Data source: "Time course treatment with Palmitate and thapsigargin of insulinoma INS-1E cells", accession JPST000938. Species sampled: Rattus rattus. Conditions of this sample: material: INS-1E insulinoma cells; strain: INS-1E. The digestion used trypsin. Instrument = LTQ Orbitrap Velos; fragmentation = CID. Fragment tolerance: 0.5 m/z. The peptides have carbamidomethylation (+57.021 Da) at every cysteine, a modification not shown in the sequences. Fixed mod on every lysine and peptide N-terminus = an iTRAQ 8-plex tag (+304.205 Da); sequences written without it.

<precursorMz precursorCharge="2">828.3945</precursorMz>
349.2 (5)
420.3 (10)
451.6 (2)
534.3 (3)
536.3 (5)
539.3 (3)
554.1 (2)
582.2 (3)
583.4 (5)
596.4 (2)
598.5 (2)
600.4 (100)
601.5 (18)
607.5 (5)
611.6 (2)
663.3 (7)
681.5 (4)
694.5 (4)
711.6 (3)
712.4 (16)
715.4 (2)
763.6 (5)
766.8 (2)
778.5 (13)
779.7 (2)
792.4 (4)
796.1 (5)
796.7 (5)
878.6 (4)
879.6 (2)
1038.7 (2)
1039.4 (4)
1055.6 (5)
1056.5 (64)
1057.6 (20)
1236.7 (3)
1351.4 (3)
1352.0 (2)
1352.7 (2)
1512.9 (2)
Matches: {"DNEDYDPQTVR": "99%"}
PTMs: only the fixed ones
Elemental formula: C62[13C]7H106N19[15N]O27
Calculated monoisotopic mass: 1654.7741 Da
Precursor error: +0.2 ppm
Explained intensity: 72%
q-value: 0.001
From protein: ubiquitinyl hydrolase 1 (Usp9x, A0A0G2K2C7)
Residues: 638-648
Peak labels: 349.2 is y6-H2O^2; 420.3 is b1; 534.3 is b2; 583.4 is y5-NH3; 600.4 is y5; 601.5 is y5 iso1; 663.3 is b3; 715.4 is y6; 778.5 is b4; 878.6 is y7; 879.6 is y7 iso1; 1056.5 is b6; 1057.6 is b6 iso1; 1236.7 is y10